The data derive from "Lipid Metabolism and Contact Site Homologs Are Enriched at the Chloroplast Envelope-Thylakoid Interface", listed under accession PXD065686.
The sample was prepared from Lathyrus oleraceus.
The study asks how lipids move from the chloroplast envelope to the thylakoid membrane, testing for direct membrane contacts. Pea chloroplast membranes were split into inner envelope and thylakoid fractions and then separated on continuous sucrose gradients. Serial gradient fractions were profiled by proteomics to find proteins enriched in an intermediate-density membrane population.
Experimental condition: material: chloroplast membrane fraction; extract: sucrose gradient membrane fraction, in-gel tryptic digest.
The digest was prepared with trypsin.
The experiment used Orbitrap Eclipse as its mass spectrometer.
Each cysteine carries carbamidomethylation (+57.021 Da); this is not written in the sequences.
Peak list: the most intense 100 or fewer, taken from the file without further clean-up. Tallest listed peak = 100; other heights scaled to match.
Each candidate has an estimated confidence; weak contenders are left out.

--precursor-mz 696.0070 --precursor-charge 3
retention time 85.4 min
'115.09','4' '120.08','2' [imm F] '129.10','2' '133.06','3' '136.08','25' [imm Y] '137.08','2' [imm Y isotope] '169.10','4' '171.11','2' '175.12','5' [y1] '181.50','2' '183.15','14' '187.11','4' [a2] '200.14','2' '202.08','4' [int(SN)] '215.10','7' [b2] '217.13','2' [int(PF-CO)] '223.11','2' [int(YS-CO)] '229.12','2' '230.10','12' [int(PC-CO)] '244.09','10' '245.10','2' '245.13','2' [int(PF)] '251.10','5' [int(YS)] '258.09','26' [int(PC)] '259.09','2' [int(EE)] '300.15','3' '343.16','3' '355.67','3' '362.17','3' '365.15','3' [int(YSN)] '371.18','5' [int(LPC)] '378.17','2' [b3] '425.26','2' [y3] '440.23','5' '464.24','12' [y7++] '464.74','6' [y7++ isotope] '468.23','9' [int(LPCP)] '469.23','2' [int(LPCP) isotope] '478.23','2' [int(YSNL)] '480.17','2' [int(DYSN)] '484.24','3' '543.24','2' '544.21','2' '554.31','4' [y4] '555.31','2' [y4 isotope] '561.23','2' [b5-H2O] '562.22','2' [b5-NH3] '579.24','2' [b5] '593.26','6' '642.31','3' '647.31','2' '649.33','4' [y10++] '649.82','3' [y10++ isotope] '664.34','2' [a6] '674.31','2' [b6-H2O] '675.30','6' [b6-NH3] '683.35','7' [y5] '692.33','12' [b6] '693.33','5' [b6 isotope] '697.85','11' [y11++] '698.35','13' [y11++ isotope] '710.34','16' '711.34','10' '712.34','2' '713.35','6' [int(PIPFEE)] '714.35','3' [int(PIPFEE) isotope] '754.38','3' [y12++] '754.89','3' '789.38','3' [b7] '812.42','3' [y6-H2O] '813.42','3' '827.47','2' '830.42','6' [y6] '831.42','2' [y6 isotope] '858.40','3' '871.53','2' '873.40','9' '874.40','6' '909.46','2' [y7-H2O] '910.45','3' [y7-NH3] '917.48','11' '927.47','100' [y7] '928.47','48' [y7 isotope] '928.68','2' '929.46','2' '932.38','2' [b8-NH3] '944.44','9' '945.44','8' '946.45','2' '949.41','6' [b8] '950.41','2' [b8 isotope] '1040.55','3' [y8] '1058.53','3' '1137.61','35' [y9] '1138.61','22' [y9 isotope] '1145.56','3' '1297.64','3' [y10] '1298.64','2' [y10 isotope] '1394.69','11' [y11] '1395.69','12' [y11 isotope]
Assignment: VDYSNLPCPIPFEELHR
Conf.: almost certain
Lower-ranked matches: n/a
Chemical formula: C94H140N24O28S; Calculated monoisotopic mass: 2084.9990 Da; Explained intensity: 74%; Cleavages seen: 13 of 16; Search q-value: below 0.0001; From protein: Uncharacterized protein (KIW84_070198, A0A9D4VFM4); Location: 20-36; Precursor neutral mass: 2084.999 Da; Stretches of unproven order: V1-D2, S4-N5, L15-H16